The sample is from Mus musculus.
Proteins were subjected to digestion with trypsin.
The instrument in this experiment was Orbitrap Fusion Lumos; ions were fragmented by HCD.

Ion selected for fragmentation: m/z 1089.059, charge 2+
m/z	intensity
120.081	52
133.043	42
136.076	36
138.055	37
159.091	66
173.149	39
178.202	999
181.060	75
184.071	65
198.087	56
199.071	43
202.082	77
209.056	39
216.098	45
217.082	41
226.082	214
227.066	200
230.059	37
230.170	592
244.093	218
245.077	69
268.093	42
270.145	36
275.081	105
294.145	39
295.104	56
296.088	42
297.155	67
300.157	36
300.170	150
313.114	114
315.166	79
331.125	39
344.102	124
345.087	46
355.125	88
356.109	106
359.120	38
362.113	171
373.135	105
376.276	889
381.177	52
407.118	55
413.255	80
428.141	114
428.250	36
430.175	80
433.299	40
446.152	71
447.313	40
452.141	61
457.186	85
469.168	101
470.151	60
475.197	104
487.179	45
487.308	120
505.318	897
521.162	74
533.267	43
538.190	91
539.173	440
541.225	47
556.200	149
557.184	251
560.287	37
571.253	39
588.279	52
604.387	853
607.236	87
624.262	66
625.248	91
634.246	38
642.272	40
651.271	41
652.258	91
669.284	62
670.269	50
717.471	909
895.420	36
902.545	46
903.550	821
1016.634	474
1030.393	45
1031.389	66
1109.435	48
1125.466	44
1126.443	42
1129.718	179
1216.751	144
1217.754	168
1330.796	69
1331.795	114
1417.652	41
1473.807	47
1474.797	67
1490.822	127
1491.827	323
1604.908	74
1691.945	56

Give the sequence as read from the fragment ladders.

Precursor: m/z 1089.059; charge: 2+; neutral mass: 2176.103 Da.

y ions: C-terminus first, starting mass water plus a proton (19.018):
y1 376.276: +357.258 = K(+229.16)
y2 505.318: +129.042 = E
y3 604.387: +99.069 = V
y4 717.471: +113.084 = L/I
y5 903.550: +186.079 = W
y6 1016.634: +113.084 = L/I
y7 1129.718: +113.084 = L/I
y8 1216.751: +87.033 = S
y9 1330.796: +114.045 = N
y10 1490.822: +160.026 = C(+57.02)
Delta mass, final y ion to intact peptide (MH+): 686.29 = an unresolved gap

b-ion series, N-terminus onward, starting at 1.007 (a proton):
b2 244.093: +243.086 = tentatively D + Q, or E + N, or G + W, order unknown
b3 373.135: +129.042 = E
b4 487.179: +114.044 = N

From b 487.179, y 1490.822 and the neutral mass: 200.12 = tentatively L/I + S, or T + V, order unknown

Result: [243.086 Da]EN[200.12 Da]C(cam)NSLLWLVEK(tmt), incomplete where a mass is shown. Each L may be isoleucine.

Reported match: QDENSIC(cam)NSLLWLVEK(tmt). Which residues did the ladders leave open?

The gap of 243.086 is QD, calculated 243.086.
The gap of 200.12 is SI, calculated 200.116.
Its calculated mass is 2176.104 Da, and the precursor gives 2176.103.

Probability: 99%
Labelled peaks: 133.043 -> imm C(cam), 159.091 -> imm W, 184.071 -> NS-H2O internal, 202.082 -> NS internal, 216.098 -> a2, 217.082 -> DE-CO internal, 226.082 -> b2-H2O, 227.066 -> b2-NH3, 230.170 -> cleaved tag, 244.093 -> b2, 245.077 -> DE internal, 275.081 -> C(cam)N internal, 297.155 -> NSI-H2O internal, 300.170 -> LW internal, 313.114 -> ENS-H2O internal, 315.166 -> NSI internal, 331.125 -> ENS internal, 344.102 -> C(cam)NS-H2O internal, 355.125 -> b3-H2O, 356.109 -> b3-NH3, 359.120 -> DEN internal, 362.113 -> C(cam)NS internal, 373.135 -> b3, 376.276 -> y1, 413.255 -> LLW internal, 428.250 -> NSLL internal, 446.152 -> DENS internal, 469.168 -> b4-H2O, 470.151 -> b4-NH3, 475.197 -> NSIC(cam) internal, 487.179 -> b4, 487.308 -> y2-H2O, 505.318 -> y2, 556.200 -> b5-H2O, 557.184 -> b5-NH3, 604.387 -> y3, 669.284 -> b6-H2O, 670.269 -> b6-NH3, 717.471 -> y4, 903.550 -> y5, 1016.634 -> y6, 1030.393 -> b9-H2O, 1129.718 -> y7, 1216.751 -> y8, 1217.754 -> y8 13C, 1330.796 -> y9, 1473.807 -> y10-NH3, 1490.822 -> y10